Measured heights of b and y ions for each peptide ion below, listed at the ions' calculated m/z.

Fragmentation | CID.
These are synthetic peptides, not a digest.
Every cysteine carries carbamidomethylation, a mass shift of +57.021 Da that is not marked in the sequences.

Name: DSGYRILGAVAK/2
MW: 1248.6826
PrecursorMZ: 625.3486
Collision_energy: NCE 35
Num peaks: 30
203.066 1 b2
218.150 8 y2
260.088 1 b3
317.218 3 y3
336.226 1 y7++
346.672 1 b6++
388.255 1 y4
403.214 1 b7++
414.277 1 y8++
423.151 1 b4
431.725 1 b8++
445.277 8 y5
467.243 5 b9++
495.808 1 y9++
516.777 2 b10++
524.319 4 y10++
552.296 1 b11++
558.361 4 y6
567.835 100 y11++
579.252 2 b5
671.445 3 y7
692.336 2 b6
805.420 6 b7
827.546 1 y8
862.442 3 b8
933.479 17 b9
990.609 1 y9
1032.547 27 b10
1047.631 1 y10
1103.584 21 b11

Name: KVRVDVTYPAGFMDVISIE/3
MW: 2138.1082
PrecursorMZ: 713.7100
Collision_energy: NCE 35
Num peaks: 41
228.171 1 b2
242.174 1 b4++
261.145 5 y2
299.687 1 b5++
348.177 6 y3
349.221 2 b6++
384.272 1 b3
399.745 3 b7++
461.261 3 y4
481.277 28 b8++
483.340 1 b4
560.329 9 y5
565.322 4 b10++
593.833 3 b11++
598.367 13 b5
667.367 15 b12++
675.356 2 y6
697.436 6 b6
732.887 4 b13++
790.401 8 b14++
798.483 2 b7
806.396 6 y7
839.935 16 b15++
896.477 92 b16++
939.993 71 b17++
953.465 3 y8
956.480 1 y17++
961.547 1 b8
996.535 100 b18++
1006.014 6 y18++
1010.486 3 y9
1058.599 1 b9
1081.523 1 y10
1129.636 1 b10
1178.576 9 y11
1186.658 1 b11
1333.726 1 b12
1341.640 1 y12
1442.687 1 y13
1541.756 1 y14
1656.783 1 y15

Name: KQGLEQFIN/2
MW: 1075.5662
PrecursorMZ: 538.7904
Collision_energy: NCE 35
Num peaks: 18
214.137 1 b4++
246.145 8 y2
257.161 2 b2
314.182 1 b3
342.687 1 b6++
393.213 8 y3
416.222 9 b7++
427.266 14 b4
472.764 33 b8++
521.272 16 y4
556.309 11 b5
650.314 7 y5
684.367 16 b6
763.398 1 y6
820.420 4 y7
831.436 35 b7
944.520 100 b8
948.479 1 y8

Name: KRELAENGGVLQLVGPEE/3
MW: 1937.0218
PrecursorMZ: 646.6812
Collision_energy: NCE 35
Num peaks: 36
264.169 1 b4++
277.103 1 y2
285.203 1 b2
299.687 1 b5++
364.208 1 b6++
374.156 6 y3
414.246 1 b3
421.230 1 b7++
431.177 27 y4
449.741 1 b8++
478.251 1 b9++
527.786 3 b10++
530.246 5 y5
584.328 4 b11++
648.357 1 b12++
704.899 15 b13++
727.410 1 b6
754.433 100 b14++
771.388 1 y7
782.944 28 b15++
831.470 3 b16++
841.453 1 b7
884.472 1 y8
895.992 39 b17++
898.474 1 b8
905.471 1 y17++
955.496 1 b9
983.541 1 y9
1040.562 1 y10
1054.564 1 b10
1097.584 1 y11
1167.648 1 b11
1211.627 1 y12
1295.707 1 b12
1340.669 1 y13
1411.706 1 y14

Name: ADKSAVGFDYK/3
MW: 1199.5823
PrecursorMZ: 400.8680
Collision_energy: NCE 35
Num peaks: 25
147.113 2 y1
155.592 1 y2++
158.087 1 b3++
187.071 5 b2
213.105 1 y3++
237.121 1 b5++
286.639 54 y4++
286.656 54 b6++
310.176 33 y2
315.150 59 y5++
315.166 59 b3
364.684 20 y6++
425.203 22 y3
446.214 35 b9++
473.235 30 b5
507.766 24 y9++
527.746 4 b10++
565.280 13 y10++
572.271 50 y4
572.304 50 b6
629.293 100 y5
629.325 100 b7
728.361 1 y6
776.394 1 b8
886.430 1 y8

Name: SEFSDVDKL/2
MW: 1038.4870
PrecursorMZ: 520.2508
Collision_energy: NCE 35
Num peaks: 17
217.082 42 b2
260.197 6 y2
364.150 11 b3
375.224 10 y3
412.213 12 y7++
451.182 4 b4
454.703 17 b8++
474.292 8 y4
476.735 4 y8++
566.209 6 b5
589.319 10 y5
665.278 9 b6
676.351 34 y6
780.305 11 b7
823.420 100 y7
908.400 23 b8
952.462 1 y8

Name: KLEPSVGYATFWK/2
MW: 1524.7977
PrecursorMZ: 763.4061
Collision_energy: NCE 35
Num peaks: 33
242.186 3 b2
327.695 1 b6++
333.192 6 y2
356.205 1 b7++
371.229 19 b3
408.208 1 y6++
468.282 1 b4
473.256 1 b9++
480.261 5 y3
486.253 1 y8++
523.779 1 b10++
555.314 1 b5
578.295 8 y10++
581.308 5 y4
597.314 1 b11++
642.817 2 y11++
652.345 10 y5
654.382 8 b6
690.353 3 b12++
699.359 3 y12++
711.404 2 b7
815.409 4 y6
872.430 28 y7
874.467 4 b8
945.504 4 b9
971.499 5 y8
1046.552 5 b10
1058.531 4 y9
1155.583 100 y10
1193.620 17 b11
1284.626 23 y11
1379.699 8 b12
1397.710 16 y12

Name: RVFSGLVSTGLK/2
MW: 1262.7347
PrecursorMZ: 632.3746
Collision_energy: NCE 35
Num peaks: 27
256.177 2 b2
260.197 11 y2
317.218 27 y3
330.695 8 b6++
359.229 3 y7++
380.229 17 b7++
403.245 7 b3
418.266 28 y4
423.745 10 b8++
431.256 1 y9++
490.277 5 b4
502.780 2 b10++
505.298 64 y5
547.299 14 b5
559.322 2 b11++
604.366 17 y6
660.383 48 b6
717.451 3 y7
759.451 100 b7
774.472 6 y8
846.483 36 b8
861.504 8 y9
947.531 27 b9
1004.552 89 b10
1008.572 13 y10
1107.641 15 y11
1117.636 96 b11

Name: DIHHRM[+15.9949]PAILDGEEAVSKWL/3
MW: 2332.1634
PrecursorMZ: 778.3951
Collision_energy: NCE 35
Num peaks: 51
229.118 2 b2
252.122 1 b4++
267.158 1 y4++
316.692 1 y5++
318.181 10 y2
330.172 3 b5++
352.211 1 y6++
366.177 3 b3
403.690 1 b6++
446.276 4 y3
452.216 3 b7++
481.253 4 y8++
487.735 11 b8++
503.236 6 b4
533.308 8 y4
544.277 16 b9++
567.277 4 y10++
600.819 15 b10++
632.377 6 y5
658.332 40 b11++
659.337 12 b5
680.361 9 y12++
686.843 10 b12++
703.414 20 y6
715.880 11 y13++
751.364 21 b13++
806.373 3 b6
815.886 11 b14++
832.456 6 y7
851.404 25 b15++
900.939 41 b16++
903.425 8 b7
915.975 8 y16++
944.455 21 b17++
961.499 3 y8
974.463 3 b8
984.504 12 y17++
1008.502 100 b18++
1018.520 10 y9
1053.033 9 y18++
1087.547 5 b9
1101.542 25 b19++
1109.576 5 y19++
1133.547 6 y10
1200.631 3 b10
1246.631 5 y11
1315.658 2 b11
1359.715 2 y12
1372.679 1 b12
1527.805 1 y14
1800.870 1 b16

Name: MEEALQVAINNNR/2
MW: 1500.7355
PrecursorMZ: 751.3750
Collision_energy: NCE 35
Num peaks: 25
261.090 6 b2
289.162 4 y2
351.188 2 y6++
390.133 11 b3
403.205 14 y3
461.170 9 b4
517.248 67 y4
521.294 6 y9++
574.254 20 b5
621.333 14 y11++
630.332 49 y5
701.369 100 y6
702.313 46 b6
800.437 49 y7
801.381 58 b7
872.418 31 b8
928.496 40 y8
985.502 48 b9
1041.580 19 y9
1099.545 9 b10
1112.617 8 y10
1213.588 5 b11
1241.660 12 y11
1327.631 6 b12
1370.702 1 y12

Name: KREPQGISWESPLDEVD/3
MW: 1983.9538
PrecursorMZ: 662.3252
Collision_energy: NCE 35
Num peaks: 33
233.113 2 y2
256.153 1 b4++
285.203 1 b2
320.182 1 b5++
362.156 1 y3
405.235 5 b7++
414.246 1 b3
448.751 2 b8++
477.183 1 y4
511.299 1 b4
541.791 5 b9++
590.267 1 y5
606.312 7 b10++
639.357 1 b5
649.828 4 b11++
687.320 2 y6
696.379 1 b6
698.354 1 b12++
754.896 8 b13++
774.352 3 y7
809.463 1 b7
812.410 10 b14++
876.931 100 b15++
903.394 1 y8
926.465 36 b16++
928.937 2 y16++
1082.574 1 b9
1089.474 1 y9
1176.505 1 y10
1211.617 1 b10
1289.590 1 y11
1346.611 1 y12
1623.812 1 b14